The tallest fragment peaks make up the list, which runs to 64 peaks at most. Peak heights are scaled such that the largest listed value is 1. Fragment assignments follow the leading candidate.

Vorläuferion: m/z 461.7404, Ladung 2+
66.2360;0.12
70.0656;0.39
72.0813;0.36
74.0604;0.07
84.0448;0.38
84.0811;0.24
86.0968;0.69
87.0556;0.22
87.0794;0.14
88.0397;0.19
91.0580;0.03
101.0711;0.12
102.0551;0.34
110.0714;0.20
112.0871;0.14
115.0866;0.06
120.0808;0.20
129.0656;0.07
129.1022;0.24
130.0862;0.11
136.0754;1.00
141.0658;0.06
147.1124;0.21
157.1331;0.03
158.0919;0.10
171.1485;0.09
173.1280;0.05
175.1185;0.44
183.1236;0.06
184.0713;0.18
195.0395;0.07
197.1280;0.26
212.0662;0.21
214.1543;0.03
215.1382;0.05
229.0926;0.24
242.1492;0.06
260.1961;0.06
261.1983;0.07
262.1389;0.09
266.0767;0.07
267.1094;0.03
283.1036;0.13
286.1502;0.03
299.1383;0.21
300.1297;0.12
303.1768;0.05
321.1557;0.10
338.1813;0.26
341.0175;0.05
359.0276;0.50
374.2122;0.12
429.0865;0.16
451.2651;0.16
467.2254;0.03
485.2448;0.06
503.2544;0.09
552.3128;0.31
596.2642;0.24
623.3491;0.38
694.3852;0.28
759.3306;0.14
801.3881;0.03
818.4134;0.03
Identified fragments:
* 175.1185 = y1
* 338.1813 = y2
* 451.2651 = y3
* 552.3128 = y4
* 623.3491 = y5
* 694.3852 = y6
* 229.0926 = b2
* 300.1297 = b3
* 158.0919 = y1-NH3
* 321.1557 = y2-NH3
* 303.1768 = y5-H2O²⁺
* 212.0662 = b2-NH3
* 283.1036 = b3-NH3
* 87.0556 = a1
* 197.1280 = int TL-H2O
* 215.1382 = int TL
* 74.0604 = imm T
* 86.0968 = imm L/I
* 112.0871 = imm R-NH3
* 136.0754 = imm Y
Best match: NNAATLYR (firm, 99%)
Modified residues: none | Elemental formula: C39H63N13O13 | Error: -0.6 ppm | Explained intensity: 46% | Backbone bonds with an ion: 6 of 7 | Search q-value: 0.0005 | Organism: Mus musculus | Measured neutral mass: 921.466 Da | Residues whose order the peaks leave open: none

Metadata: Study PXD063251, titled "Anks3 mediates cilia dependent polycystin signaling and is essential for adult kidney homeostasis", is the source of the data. Sample organism: Mus musculus. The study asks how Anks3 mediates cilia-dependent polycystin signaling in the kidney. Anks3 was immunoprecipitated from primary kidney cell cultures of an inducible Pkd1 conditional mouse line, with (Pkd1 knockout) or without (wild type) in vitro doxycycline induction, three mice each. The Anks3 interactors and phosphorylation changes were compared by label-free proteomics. Sample details: strain: Pkd1 flox/flox; Pax8rtTA; TetOCre; material: primary kidney cell culture; extract: anti-Anks3 immunoprecipitate, 75 kDa gel band. Digestion enzyme: trypsin. Acquired on Q Exactive Plus.